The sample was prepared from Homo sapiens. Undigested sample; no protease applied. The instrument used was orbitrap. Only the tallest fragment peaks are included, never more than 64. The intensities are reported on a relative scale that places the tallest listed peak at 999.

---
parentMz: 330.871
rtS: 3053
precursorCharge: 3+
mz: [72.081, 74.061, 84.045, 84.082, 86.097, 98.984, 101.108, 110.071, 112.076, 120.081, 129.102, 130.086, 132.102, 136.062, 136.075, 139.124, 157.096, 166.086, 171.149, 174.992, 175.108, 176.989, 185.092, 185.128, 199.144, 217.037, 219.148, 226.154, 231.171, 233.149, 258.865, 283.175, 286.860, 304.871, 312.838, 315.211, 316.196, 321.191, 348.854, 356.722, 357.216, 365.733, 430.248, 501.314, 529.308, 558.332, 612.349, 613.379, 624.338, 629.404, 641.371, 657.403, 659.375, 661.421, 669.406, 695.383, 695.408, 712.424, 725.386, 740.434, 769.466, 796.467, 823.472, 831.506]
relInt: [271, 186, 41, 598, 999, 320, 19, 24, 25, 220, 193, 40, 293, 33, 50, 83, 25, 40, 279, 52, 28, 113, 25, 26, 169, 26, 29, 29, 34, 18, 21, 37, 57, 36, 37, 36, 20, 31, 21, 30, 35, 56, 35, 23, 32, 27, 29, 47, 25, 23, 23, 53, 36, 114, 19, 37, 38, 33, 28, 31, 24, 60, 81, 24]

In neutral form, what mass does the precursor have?
Neutral mass: 989.591 Da; formula: (m/z − 1.00728) × 3.

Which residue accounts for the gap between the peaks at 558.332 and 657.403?
gap=99.071; residue=valine (V); residue mass=99.068

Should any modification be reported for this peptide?
No reportable modification.

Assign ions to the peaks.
[(72.081, "imm(V)"), (74.061, "imm(T)"), (84.082, "imm(K-NH3)"), (86.097, "imm(L/I)"), (101.108, "a_1"), (120.081, "imm(F)"), (132.102, "y_1"), (226.154, "b_2"), (233.149, "y_2"), (283.175, "b_3"), (430.248, "b_8++"), (529.308, "internal PGKFV"), (558.332, "b_5"), (657.403, "b_6"), (740.434, "b_7-H2O")]

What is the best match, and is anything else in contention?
{"KPGKFVTTL": "99%"}

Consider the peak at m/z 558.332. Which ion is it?
Peak m/z 558.332 -> b_5: the first 5 residues (KPGKF), charge 1+.